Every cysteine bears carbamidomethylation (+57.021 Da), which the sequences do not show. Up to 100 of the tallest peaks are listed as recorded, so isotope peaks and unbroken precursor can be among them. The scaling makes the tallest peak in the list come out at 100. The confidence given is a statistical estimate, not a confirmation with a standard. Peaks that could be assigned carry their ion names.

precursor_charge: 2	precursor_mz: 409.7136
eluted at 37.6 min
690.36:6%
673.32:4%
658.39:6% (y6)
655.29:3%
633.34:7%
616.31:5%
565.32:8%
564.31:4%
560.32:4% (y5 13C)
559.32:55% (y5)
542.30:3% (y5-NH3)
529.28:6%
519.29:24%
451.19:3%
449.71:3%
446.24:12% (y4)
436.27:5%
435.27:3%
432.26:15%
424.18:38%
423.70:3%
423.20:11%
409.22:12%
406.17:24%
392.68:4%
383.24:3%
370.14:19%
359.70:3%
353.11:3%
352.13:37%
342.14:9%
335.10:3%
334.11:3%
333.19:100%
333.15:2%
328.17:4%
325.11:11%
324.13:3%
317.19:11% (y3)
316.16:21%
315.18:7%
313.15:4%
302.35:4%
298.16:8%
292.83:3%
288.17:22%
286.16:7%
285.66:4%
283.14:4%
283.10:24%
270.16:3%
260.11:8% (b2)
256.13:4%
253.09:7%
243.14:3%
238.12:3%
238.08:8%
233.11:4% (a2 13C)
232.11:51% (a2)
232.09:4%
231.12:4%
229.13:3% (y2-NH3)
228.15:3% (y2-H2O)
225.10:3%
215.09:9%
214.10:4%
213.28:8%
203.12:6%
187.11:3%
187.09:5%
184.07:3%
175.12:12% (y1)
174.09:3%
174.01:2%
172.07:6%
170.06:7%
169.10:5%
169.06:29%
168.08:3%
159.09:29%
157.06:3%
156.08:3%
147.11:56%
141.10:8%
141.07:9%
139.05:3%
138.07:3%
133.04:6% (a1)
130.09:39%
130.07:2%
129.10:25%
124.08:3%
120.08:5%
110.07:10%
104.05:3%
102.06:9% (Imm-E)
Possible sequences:
1. CVLEAAR (near certain)
Modifications: only the fixed ones
Formula: C33H59N11O11S
Intensity explained: 18%
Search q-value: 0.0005
Organism: Saccharomyces cerevisiae
Measured neutral mass: 817.413 Da
Order taken from the database: none
Further peaks fit a co-eluting peptide: EGNSVWK, charge 2, m/z 410.20; its peaks: y1 147.11; y2 333.19; y3 432.26; y4 519.29; y5 633.34; y6 690.36

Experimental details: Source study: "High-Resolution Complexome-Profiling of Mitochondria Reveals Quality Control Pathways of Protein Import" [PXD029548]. organism=Saccharomyces cerevisiae. The sample: material: isolated mitochondria; extract: digitonin-solubilised protein complexes, blue native gel slice; fraction: gel slice 113. Cleaved with trypsin. Spectra from Orbitrap Exploris 480.